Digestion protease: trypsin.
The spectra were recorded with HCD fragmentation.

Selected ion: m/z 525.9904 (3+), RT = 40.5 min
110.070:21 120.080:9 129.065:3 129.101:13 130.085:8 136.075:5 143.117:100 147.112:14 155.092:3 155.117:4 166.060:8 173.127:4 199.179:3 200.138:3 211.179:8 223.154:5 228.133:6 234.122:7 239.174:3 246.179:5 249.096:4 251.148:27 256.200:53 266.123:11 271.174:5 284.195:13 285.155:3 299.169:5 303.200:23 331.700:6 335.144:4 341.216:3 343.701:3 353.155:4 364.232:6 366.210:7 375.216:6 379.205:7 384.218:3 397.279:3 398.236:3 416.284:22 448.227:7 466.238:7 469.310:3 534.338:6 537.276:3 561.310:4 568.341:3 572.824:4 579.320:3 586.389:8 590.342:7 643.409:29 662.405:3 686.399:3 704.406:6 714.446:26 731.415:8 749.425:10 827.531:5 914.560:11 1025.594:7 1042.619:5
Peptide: (cam)-LLIHQSLAGGIIGVK
Confidence: moderate, 70%
Runners-up: anything else (very low, 30%)
Measured neutral mass: 1574.949 Da
Marked peaks: y1 +K at 147.112, y2 +V at 246.179, y3 +G at 303.200, y4 +I at 416.284, y6 +GI at 586.389, y7 +G at 643.409, y8 +A at 714.446, y9 +L at 827.531, y10 +S at 914.560, y11 +Q at 1042.619, y12++ +H at 590.342, b2 +(cam)-LL at 284.195, b3 +I at 397.279, b4 +H at 534.338, b5++ +Q at 331.700, b6 +S at 749.425, b6++ at 375.216, y1-H2O at 129.101, y1-NH3 at 130.085, y11-NH3 at 1025.594, b6-H2O at 731.415, b6-H2O++ at 366.210, a1 at 143.117, a2 at 256.200, internal AG at 129.065, internal IH-CO at 223.154, internal GGI at 228.133, internal IH at 251.148, internal HQ at 266.123, internal LAGG at 299.169, internal HQS-H2O at 335.144, internal GGII at 341.216, internal HQS at 353.155, internal LIH at 364.232, internal IHQ at 379.205, internal IHQS at 466.238, immonium H at 110.070